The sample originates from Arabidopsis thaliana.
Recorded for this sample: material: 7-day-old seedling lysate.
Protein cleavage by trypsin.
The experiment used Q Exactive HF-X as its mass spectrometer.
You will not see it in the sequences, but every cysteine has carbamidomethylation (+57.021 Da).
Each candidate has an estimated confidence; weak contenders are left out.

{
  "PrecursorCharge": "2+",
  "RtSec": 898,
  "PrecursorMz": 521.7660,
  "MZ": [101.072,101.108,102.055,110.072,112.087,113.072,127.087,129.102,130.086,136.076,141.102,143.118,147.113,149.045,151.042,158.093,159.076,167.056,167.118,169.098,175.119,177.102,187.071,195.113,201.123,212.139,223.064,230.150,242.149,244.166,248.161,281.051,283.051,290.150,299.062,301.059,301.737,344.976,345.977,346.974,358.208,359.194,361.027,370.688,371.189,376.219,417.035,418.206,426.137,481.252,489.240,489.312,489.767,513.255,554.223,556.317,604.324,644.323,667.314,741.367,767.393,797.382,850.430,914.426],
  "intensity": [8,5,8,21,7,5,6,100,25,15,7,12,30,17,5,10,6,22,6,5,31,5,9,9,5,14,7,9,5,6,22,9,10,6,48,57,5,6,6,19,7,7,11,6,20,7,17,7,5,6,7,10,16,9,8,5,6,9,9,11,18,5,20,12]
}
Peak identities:
y1 +K: 147.113
y2 +T: 248.161
y3 +Q: 376.219
y4 +I: 489.312
y5 +D: 604.324
y6 +Y: 767.393
y7 +M[Oxidation]: 914.426
b4: 554.223
b5 +I: 667.314
y1-H2O: 129.102
y1-NH3: 130.086
y2-H2O: 230.150
y3-H2O: 358.208
y3-NH3: 359.194
y7-CH4SO: 850.430
b2-CH4SO: 212.139
a1: 101.108
prec-CH4SO++: 489.767
prec-NH3++: 513.255
immonium Q: 101.072
immonium Y: 136.076
Match: KM[Oxidation]YDIQTK
Probability correct: 99%
Formula: C45H75N11O15S
Error: +0.9 ppm
Observed mass: 1041.517 Da
Order not shown by the fragments: none